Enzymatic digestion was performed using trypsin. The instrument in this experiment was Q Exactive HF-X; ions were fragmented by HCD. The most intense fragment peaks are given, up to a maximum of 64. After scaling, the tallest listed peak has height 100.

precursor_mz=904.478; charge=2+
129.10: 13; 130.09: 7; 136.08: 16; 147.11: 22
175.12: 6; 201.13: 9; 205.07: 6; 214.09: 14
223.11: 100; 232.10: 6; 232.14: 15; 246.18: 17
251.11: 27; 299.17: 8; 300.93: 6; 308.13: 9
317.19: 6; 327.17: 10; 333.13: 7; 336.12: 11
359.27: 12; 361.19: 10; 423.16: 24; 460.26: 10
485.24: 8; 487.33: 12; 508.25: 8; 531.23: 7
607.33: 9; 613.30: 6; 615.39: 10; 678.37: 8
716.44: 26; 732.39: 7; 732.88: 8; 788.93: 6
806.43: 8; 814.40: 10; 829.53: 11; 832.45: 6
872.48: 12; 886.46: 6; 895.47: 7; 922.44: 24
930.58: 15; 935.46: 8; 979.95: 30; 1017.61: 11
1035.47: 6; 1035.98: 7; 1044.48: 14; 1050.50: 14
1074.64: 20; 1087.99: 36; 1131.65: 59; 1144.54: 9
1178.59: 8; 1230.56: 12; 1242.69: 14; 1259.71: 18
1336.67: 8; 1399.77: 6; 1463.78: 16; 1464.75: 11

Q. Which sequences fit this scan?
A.
1. GSSLGM(ox)QGGSTLTQQLVK [99%]

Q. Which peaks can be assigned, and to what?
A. 129.10 -> y1-H2O; 130.09 -> y1-NH3; 147.11 -> y1; 214.09 -> b3-H2O; 232.10 -> b3; 246.18 -> y2; 327.17 -> b4-H2O; 333.13 -> GM(ox)Q internal; 359.27 -> y3; 485.24 -> b6-CH4SO; 487.33 -> y4; 531.23 -> b6-H2O; 613.30 -> b7-CH4SO; 615.39 -> y5; 716.44 -> y6; 732.39 -> y14²⁺; 788.93 -> y15²⁺; 829.53 -> y7; 832.45 -> y16²⁺; 872.48 -> p-CH4SO²⁺; 895.47 -> p-H2O²⁺; 930.58 -> y8; 1017.61 -> y9; 1074.64 -> y10; 1131.65 -> y11; 1242.69 -> y12-NH3; 1259.71 -> y12; 1399.77 -> y14-CH4SO; 1463.78 -> y14

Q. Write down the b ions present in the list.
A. b3.

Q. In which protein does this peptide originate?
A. Penicillin-binding protein (KII88_04440, A0AB35FZD1, Leuconostoc gelidum), residues 153 to 170 (not unique: other genes encoding it, 2).

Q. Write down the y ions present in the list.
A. y1, y2, y3, y4, y5, y6, y7, y8, y9, y10, y11, y12, y14, y15 and y16.